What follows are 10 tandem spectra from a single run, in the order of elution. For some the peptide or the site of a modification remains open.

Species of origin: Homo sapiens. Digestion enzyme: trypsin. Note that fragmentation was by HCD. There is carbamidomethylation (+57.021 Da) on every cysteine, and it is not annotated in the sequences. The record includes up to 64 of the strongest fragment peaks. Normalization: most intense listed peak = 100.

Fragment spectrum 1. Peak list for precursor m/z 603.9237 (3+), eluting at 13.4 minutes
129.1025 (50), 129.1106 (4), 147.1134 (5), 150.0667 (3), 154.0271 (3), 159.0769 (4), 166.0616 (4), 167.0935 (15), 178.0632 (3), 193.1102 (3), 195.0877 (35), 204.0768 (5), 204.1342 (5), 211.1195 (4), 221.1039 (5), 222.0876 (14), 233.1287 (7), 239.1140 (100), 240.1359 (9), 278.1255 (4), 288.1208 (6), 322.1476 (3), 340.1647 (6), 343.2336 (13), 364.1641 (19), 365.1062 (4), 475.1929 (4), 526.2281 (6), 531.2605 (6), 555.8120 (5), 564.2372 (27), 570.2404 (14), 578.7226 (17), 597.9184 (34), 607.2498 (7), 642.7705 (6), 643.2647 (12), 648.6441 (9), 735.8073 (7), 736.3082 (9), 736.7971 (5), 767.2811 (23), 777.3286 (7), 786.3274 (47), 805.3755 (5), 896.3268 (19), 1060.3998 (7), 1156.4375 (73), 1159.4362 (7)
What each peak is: 239.11 b2+, 1156.44 y9+, 129.10 y1-H2O+, 786.33 y13++, 597.92 precursor-H2O+++, 767.28 y6+, 896.33 y7+, 364.16 y3+, 578.72 y9++, 570.24 y14+++, 736.31 y12++ M+1, 735.81 y12++, 777.33 y13-H2O++, 607.25 y5+, 288.12 int(TGE), 642.77 y10++, 526.23 b5+, 340.16 b3+, 147.11 y1+, 221.10 b2-H2O+, 204.13 y2+, 211.12 a2+, 475.19 y4-NH3+, 159.08 int(TG), 322.15 b3-H2O+
Possible identities:
1. THTGEKPYECN(deam)QCGK (outside chance, 35%)
2. THTGEKPYECNQ(deam)CGK (outside chance, 15%)
These differ only in where the modification sits.

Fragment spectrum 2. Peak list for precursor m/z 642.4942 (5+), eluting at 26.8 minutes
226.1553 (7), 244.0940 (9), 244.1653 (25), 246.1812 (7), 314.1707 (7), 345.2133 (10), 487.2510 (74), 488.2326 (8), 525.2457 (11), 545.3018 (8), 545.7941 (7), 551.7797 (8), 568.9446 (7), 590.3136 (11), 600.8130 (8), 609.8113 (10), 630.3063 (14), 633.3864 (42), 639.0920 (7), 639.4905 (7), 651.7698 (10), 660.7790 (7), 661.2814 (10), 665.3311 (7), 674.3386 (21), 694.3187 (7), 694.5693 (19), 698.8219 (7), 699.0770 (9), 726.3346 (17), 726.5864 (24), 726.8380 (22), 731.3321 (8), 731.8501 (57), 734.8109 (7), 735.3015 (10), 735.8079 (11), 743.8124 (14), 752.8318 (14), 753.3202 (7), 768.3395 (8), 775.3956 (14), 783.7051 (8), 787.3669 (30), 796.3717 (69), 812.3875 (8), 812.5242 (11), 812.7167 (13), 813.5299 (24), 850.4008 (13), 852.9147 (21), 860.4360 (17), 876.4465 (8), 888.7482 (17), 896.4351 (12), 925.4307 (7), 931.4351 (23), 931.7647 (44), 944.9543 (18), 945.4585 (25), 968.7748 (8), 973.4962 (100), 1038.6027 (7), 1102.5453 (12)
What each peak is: 796.37 y13++, 731.85 y12++, 931.76 y24+++ M+1, 787.37 y13-H2O++, 244.17 y2+, 945.46 y16++ M+1, 931.44 y24+++, 852.91 y14++, 674.34 y11++, 944.95 y16++, 860.44 y7+, 888.75 y23+++, 743.81 b14-H2O++, 630.31 y16+++, 812.72 y21+++ M+1, 850.40 y22+++, 896.44 y15++, 609.81 y10++, 651.77 b12-H2O++, 661.28 b12++ M+1, 345.21 y3+, 244.09 int(QD), 600.81 y10-H2O++, 488.23 y12+++, 812.39 y21+++, 660.78 b12++, 665.33 y11-H2O++, 568.94 y14+++, 639.09 precursor-NH3^5, 226.16 y2-H2O+
Possible identities:
1. NSSQQDNSSRESPSLEDEETKKEEETPK (secure, 99%)
Modified residues: none; Precursor mass error: +1.8 ppm; Share of listed intensity explained: 49%; Taxon: Homo sapiens

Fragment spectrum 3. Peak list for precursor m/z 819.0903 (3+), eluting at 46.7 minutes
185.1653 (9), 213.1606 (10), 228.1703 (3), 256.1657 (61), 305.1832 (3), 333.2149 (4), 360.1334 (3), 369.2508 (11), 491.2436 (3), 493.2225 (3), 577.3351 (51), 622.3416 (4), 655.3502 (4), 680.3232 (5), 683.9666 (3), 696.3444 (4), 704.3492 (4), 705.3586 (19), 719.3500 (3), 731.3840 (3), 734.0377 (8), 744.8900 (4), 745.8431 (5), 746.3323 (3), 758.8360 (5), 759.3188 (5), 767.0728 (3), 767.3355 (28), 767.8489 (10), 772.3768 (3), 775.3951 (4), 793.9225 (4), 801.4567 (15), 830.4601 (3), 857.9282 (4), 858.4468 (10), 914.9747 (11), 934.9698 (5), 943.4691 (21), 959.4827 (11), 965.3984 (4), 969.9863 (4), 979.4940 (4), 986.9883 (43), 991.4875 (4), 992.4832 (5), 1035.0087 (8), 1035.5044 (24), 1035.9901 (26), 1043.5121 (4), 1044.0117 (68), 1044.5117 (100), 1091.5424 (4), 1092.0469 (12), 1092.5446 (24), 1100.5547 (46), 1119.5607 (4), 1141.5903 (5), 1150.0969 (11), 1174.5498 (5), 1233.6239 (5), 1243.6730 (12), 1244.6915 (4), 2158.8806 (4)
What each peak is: 1044.51 y21++ M+1, 1044.01 y21++, 256.17 b2+, 1100.55 y22++, 986.99 y20++, 1035.50 y21-NH3++, 1092.54 y22-NH3++ M+1, 943.47 y19++, 1092.05 y22-NH3++, 1243.67 y12+, 1150.10 y23++, 369.25 b3+, 959.48 y10+, 914.97 y18++, 213.16 int(VI), 185.17 int(VI-CO), 1035.01 y21-H2O++, 734.04 y22+++, 934.97 y19-NH3++, 1141.59 y23-NH3++, 696.34 y21+++, 622.34 y12++, 775.40 y8+, 793.92 y15++, 1091.54 y22-H2O++, 305.18 y3+, 491.24 y5+, 228.17 a2+
Possible identities:
1. (carb)-LVINSGNGAVEDRKPSGLNGEASK (secure, 99%)
Modified residues: carbamylation on the N-terminus; Precursor mass error: +1.1 ppm; Share of listed intensity explained: 66%; Taxon: Homo sapiens

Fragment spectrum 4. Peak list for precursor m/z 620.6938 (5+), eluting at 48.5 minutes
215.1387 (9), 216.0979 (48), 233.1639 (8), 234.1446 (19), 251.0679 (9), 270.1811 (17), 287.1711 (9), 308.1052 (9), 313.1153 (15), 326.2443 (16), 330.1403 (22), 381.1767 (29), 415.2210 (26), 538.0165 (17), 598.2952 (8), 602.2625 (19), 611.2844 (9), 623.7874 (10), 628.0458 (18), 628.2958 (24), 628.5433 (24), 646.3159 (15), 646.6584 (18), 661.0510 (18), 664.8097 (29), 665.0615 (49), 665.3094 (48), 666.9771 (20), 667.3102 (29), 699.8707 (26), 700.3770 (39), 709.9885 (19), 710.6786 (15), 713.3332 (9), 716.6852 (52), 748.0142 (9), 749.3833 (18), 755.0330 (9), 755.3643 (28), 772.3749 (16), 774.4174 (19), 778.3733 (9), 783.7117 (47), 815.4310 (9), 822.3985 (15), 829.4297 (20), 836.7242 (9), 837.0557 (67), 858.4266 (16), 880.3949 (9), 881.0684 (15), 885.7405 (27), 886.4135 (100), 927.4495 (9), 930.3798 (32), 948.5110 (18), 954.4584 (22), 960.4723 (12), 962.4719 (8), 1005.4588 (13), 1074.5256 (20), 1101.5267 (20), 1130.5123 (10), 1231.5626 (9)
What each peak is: 837.06 y21+++, 716.69 y18+++, 216.10 b2+, 783.71 y20+++, 330.14 b3+, 1074.53 y18++, 234.14 y2+, 822.40 y14++, 646.32 y16+++, 313.12 b3-NH3+, 960.47 y16-NH3++, 1130.51 y9+, 1231.56 y10+
Possible identities:
1. TNNIFCSNPNHRTPTLTSIYCRGCSK isolated at M+1 (probable, 90%)
Modified residues: only the fixed ones; Share of listed intensity explained: 26%; Taxon: Homo sapiens

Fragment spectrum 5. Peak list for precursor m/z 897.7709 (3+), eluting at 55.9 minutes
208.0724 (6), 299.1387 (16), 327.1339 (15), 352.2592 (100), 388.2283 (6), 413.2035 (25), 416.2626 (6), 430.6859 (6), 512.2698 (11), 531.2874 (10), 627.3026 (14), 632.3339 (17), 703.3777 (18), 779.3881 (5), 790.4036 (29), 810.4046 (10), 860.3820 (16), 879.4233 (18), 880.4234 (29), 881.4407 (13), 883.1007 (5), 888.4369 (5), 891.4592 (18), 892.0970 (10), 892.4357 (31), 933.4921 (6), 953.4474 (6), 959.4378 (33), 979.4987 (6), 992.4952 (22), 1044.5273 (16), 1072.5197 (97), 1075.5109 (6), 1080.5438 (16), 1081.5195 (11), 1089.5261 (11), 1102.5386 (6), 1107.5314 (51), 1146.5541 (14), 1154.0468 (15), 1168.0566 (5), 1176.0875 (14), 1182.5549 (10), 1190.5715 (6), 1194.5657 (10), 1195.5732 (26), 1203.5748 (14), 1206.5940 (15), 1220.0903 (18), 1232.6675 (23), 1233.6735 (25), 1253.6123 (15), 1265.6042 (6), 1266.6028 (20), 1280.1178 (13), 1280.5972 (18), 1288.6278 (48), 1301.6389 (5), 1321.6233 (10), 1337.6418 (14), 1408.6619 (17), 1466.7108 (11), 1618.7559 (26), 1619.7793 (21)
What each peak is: 1072.52 b9+, 1107.53 y10+, 959.44 b8+, 790.40 y7+, 413.20 int(PLSD), 992.50 y9+, 891.46 y8+, 703.38 y6+, 632.33 y5+, 1408.66 y13+, 860.38 b7+, 1044.53 a9+, 1206.59 y11+, 627.30 int(PLSDVD), 1280.12 y23++, 1089.53 y10-H2O+, 1466.71 b13-H2O+, 512.27 int(PLSDV), 1194.57 b22++, 1321.62 y12+, 531.29 y4+, 430.69 b7++, 416.26 y3+
Possible identities:
1. MDTNRNQVLPLSDVDTTSATDIQR isolated at M+1 (probable, 90%)
Modified residues: none; Share of listed intensity explained: 42%; Taxon: Homo sapiens

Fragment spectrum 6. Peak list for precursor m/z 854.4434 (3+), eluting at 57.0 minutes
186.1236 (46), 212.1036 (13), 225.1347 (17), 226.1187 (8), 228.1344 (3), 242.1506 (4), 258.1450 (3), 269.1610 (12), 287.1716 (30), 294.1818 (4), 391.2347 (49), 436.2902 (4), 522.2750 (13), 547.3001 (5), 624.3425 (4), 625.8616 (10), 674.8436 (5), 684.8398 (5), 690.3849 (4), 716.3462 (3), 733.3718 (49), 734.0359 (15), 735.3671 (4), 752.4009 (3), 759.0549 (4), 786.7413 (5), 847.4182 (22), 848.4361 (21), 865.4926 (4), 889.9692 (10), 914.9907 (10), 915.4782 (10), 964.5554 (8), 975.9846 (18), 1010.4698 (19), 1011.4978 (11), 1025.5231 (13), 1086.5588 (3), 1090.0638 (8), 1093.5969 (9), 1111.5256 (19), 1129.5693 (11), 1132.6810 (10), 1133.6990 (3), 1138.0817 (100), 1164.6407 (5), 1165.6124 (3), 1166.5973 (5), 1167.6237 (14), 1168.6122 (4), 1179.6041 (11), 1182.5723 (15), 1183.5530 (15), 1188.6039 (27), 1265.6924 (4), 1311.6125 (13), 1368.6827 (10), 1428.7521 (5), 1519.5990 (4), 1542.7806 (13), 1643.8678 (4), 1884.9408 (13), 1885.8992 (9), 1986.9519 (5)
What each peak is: 1138.08 y20++, 733.37 y6+, 391.23 y3+, 186.12 b2+, 287.17 b3+, 1188.60 y21++, 847.42 y7+, 848.44 precursor-H2O+++, 1010.47 y8+, 1111.53 y9+, 975.98 y17++, 1182.57 y10+, 212.10 int(NP), 1311.61 y11+, 522.28 y4+, 1025.52 y18++, 269.16 b3-H2O+, 1129.57 y20-NH3++, 1179.60 y21-H2O++, 914.99 b17++, 625.86 b12++, 889.97 y15++, 226.12 int(PQ), 294.18 y2+, 690.38 b13++, 759.05 y20+++, 228.13 int(QV), 716.35 y6-NH3+
Possible identities:
1. GKTPQVGDRVLVEATYNPNMPFK (secure, 99%)
Modified residues: none; Precursor mass error: -0.9 ppm; Share of listed intensity explained: 69%; Taxon: Homo sapiens

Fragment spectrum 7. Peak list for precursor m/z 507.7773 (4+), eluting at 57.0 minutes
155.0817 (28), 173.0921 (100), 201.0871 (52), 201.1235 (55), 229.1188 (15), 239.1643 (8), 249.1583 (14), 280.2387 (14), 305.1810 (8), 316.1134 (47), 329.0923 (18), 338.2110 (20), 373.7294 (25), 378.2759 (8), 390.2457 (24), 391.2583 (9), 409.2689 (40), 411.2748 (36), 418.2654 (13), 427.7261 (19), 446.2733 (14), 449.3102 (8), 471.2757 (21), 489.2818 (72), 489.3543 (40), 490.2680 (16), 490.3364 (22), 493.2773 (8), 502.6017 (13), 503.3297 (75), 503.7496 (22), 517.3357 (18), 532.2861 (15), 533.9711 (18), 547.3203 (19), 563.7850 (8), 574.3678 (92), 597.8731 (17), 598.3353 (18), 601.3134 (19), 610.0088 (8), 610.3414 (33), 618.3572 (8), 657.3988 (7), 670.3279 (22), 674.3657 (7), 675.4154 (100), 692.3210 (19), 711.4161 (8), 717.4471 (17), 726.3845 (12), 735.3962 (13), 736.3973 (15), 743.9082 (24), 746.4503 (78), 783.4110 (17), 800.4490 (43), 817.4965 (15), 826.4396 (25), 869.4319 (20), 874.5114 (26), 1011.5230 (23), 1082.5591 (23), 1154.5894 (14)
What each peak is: 675.42 y6+, 173.09 a2+, 574.37 y5+, 746.45 y7+, 503.33 y4+, 201.12 int(LS), 201.09 b2+, 316.11 b3+, 800.45 y15++, 874.51 y9+, 373.73 y7++, 743.91 y14++, 390.25 y3+, 338.21 y6++, 533.97 y15+++, 229.12 int(DL), 817.50 y8+, 1154.59 b10+, 735.40 y14-NH3++, 610.01 y17+++, 493.28 y10-NH3++, 657.40 y6-H2O+
Possible identities:
1. AEDLLNRVDQGAATALSRK (secure, 99%)
Modified residues: none; Precursor mass error: +2.0 ppm; Share of listed intensity explained: 52%; Taxon: Homo sapiens

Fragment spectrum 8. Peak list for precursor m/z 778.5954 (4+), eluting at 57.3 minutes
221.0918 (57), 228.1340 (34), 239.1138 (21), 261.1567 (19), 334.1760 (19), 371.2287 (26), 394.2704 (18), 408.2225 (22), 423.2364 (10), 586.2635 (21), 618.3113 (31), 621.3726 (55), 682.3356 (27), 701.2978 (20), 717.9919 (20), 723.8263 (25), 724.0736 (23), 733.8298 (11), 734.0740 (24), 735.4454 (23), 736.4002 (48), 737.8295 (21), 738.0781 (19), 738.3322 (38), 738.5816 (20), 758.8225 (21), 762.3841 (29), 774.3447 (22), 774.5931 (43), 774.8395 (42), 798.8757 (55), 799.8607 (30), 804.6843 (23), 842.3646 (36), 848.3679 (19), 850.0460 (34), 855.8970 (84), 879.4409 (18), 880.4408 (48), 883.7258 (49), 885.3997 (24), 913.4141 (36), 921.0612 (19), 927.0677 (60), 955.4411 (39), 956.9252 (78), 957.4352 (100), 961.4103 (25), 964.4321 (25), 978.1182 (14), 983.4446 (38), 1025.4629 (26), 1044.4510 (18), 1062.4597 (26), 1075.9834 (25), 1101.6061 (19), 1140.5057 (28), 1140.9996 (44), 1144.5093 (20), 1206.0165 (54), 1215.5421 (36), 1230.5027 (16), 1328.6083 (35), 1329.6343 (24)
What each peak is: 957.44 y15++ M+1, 855.90 y13++, 956.93 y15++, 221.09 b2+, 798.88 y12++, 1206.02 y19++, 883.73 y21+++, 1141.00 y18++ M+1, 774.59 precursor-NH3++++ M+1, 774.84 precursor-NH3++++ M+2, 955.44 y7+, 738.33 y24++++ M+2, 983.44 y24+++, 913.41 y14++, 842.36 y6+, 850.05 y20+++, 1140.51 y18++, 682.34 y5+, 1062.46 b9+, 1025.46 y16++, 964.43 y23+++, 1075.98 y17++, 961.41 b8+, 774.34 precursor-NH3++++, 239.11 int(TH), 737.83 y24++++, 701.30 b12++, 738.58 y24++++ M+3, 738.08 y24++++ M+1, 334.18 b3+, 1044.45 b9-H2O+, 1230.50 y9+, 423.24 y3+
Possible identities:
1. YGLETHMETHSDNPLRCDICCVTFR (secure, 99%)
Modified residues: only the fixed ones; Precursor mass error: +1.9 ppm; Share of listed intensity explained: 59%; Taxon: Homo sapiens

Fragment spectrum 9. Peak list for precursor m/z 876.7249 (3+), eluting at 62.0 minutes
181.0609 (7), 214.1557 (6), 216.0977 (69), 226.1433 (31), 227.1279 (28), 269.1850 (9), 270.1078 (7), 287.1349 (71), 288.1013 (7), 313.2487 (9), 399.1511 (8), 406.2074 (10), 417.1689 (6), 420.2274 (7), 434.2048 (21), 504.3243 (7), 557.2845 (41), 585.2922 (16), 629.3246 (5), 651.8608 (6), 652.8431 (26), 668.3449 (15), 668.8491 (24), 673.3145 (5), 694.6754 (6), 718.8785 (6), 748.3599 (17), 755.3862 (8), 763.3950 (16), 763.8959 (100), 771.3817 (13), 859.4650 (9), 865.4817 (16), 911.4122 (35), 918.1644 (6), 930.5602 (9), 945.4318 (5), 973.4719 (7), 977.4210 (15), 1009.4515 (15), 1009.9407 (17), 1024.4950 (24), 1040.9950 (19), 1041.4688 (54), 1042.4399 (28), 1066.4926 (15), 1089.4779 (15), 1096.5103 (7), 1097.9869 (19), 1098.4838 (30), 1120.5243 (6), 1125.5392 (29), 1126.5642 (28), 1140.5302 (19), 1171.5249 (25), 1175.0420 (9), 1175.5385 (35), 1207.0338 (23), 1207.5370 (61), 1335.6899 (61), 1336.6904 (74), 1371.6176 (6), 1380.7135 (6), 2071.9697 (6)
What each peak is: 287.13 b3+, 216.10 b2+, 1207.54 y20++ M+1, 557.28 y4+, 1175.54 y10+, 1098.48 y18++ M+1, 1171.52 y19++, 1207.03 y20++, 434.20 b4+, 1097.99 y18++, 1089.48 y18-NH3++, 771.38 y6+, 406.21 a4+, 1175.04 y20-CH4SO++, 420.23 y3+, 270.11 b3-NH3+, 973.47 y8+
Possible identities:
1. SQAFIEM(ox)ETREDAMAMVDHCLK (favoured, 70%)
2. SQAFIEMETREDAM(ox)AMVDHCLK (outside chance, 20%)
These differ only in where the modification sits.
Taxon: Homo sapiens

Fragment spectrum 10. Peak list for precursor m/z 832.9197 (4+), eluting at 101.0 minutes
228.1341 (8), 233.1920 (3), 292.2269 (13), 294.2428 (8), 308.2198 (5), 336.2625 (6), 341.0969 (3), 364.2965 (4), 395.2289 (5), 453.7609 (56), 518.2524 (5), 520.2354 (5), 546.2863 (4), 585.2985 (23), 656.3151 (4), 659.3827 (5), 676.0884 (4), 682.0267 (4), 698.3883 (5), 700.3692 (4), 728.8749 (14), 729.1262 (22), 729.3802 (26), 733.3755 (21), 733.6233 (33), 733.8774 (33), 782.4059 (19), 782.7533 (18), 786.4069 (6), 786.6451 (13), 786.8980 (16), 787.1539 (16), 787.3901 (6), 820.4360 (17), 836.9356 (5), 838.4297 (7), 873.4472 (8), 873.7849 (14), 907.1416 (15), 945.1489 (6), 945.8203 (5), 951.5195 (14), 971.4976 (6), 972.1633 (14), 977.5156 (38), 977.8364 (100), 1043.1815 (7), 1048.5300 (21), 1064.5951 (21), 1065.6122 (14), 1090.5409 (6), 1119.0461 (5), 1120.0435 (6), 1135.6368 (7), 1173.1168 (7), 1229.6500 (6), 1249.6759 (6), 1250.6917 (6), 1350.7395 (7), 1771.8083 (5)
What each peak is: 453.76 y7++, 977.52 y25+++, 782.41 y20+++, 907.14 y23+++, 873.78 y22+++ M+1, 873.45 y22+++, 1173.12 y20++, 945.15 y24+++, 1229.65 y21++
Possible identities:
1. ANPDPNTCLGVFGLSLYTTERDLREVFSR isolated at M+1 (probable, 90%)
Modified residues: only the fixed ones; Share of listed intensity explained: 21%; Taxon: Homo sapiens